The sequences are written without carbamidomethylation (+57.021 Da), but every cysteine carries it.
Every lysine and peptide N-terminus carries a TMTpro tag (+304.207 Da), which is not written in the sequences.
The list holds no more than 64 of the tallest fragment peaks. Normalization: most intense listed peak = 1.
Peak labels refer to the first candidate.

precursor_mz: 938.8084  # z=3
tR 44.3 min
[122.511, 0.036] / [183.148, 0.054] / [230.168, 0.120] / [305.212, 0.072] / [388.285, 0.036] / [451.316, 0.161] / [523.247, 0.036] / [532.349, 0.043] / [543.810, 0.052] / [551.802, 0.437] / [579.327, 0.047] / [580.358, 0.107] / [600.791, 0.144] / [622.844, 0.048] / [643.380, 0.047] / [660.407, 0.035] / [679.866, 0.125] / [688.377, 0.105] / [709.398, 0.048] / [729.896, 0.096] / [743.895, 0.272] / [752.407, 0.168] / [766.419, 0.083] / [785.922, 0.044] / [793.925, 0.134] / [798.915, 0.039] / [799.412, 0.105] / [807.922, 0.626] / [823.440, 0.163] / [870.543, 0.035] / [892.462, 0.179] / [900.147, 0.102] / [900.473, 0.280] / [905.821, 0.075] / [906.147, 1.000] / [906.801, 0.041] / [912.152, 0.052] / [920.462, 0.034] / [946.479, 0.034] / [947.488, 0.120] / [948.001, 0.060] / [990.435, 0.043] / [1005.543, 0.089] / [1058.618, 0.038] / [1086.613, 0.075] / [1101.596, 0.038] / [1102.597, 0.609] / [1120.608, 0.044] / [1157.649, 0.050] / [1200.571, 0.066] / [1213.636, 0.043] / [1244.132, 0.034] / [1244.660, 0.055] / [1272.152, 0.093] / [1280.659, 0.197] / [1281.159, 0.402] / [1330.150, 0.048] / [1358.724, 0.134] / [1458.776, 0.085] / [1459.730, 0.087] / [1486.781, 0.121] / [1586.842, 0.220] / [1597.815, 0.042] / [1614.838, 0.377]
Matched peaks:
y1: 451.316
y2: 580.358
y3: 709.398
y4: 766.419
y5: 823.440
y6: 990.435
y8: 1200.571
y8²⁺: 600.791
b2: 532.349
b3: 660.407
b5: 870.543
b7: 1086.613
b7²⁺: 543.810
b8: 1157.649
b8²⁺: 579.327
b9²⁺: 622.844
b10: 1358.724
b10²⁺: 679.866
b11: 1486.781
b11²⁺: 743.895
b12: 1614.838
b12²⁺: 807.922
y6-H3PO4: 892.462
y7-H3PO4: 1005.543
y8-H3PO4: 1102.597
y8-H3PO4²⁺: 551.802
b3-NH3: 643.380
b12-NH3: 1597.815
b12-H2O²⁺: 798.915
b12-NH3²⁺: 799.412
a7: 1058.618
a12: 1586.842
precursor-H3PO4³⁺: 906.147
whole tag: 305.212
Leading candidate: ARQPLSEASNQQPLS[Phospho]GGEEK
Assignment confidence: almost certain
Elemental formula: C103[13C]14H195N30[15N]4O43P | Theoretical neutral mass: 2813.4206 Da | Intensity explained: 68% | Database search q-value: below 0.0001 | Source protein: Anillin (ANLN, Q9NQW6) | Location: 40-59 | Order taken from the database: A1-R2, P4-L5, S6-E7, P13-L14

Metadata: The study covers Homo sapiens and Bos taurus. Experimental condition: strain: Expi293; material: cell line tryptic peptides; treatment: pooled quench conditions; extract: phosphopeptide enriched (Zr IMAC); pooled channels: Tris, hydroxylamine, methylamine quench. Peptides were generated by digestion with trypsin. Fragmentation was carried out by HCD, with Orbitrap Ascend as the instrument.